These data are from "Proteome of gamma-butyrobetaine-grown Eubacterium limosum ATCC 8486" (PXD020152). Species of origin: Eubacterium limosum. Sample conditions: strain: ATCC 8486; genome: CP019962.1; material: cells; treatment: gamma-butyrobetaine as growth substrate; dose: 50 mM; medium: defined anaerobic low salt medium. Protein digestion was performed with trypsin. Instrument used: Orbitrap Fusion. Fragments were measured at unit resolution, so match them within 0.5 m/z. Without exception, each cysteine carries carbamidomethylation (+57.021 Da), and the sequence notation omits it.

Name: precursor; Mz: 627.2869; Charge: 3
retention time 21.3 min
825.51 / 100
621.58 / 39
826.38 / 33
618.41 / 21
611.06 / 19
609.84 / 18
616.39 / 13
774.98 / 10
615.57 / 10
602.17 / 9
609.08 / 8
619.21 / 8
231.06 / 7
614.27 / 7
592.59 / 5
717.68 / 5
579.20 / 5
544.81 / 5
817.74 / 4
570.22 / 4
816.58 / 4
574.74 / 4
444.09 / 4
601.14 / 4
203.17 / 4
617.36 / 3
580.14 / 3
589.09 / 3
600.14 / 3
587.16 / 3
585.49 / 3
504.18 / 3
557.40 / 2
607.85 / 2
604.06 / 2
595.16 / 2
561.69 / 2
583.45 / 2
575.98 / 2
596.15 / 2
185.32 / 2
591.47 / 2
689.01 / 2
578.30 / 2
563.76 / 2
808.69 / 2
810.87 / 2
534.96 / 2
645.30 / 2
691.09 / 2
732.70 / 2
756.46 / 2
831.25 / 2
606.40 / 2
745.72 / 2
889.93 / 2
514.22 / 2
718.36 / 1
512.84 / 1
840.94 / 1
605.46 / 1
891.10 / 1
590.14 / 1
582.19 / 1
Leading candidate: TETDSEENKNIDEEVK
Conf.: 0.99
Precursor mass error: +3.1 ppm | Backbone bonds with an ion: 5 of 15 | Taxon: Eubacterium limosum | Measured neutral mass: 1878.839 Da | Residues the ladder does not order: T1-E2, D4-E6, E7-N10, I11-D12, E13-K16
Identified fragments: [(203.17, "a2"), (231.06, "b2"), (504.18, "y4"), (574.74, "b10++"), (602.17, "y5-NH3"), (609.08, "y10++"), (621.58, "precursor-H2O+++"), (689.01, "b12++"), (774.98, "y13++"), (825.51, "y14++")]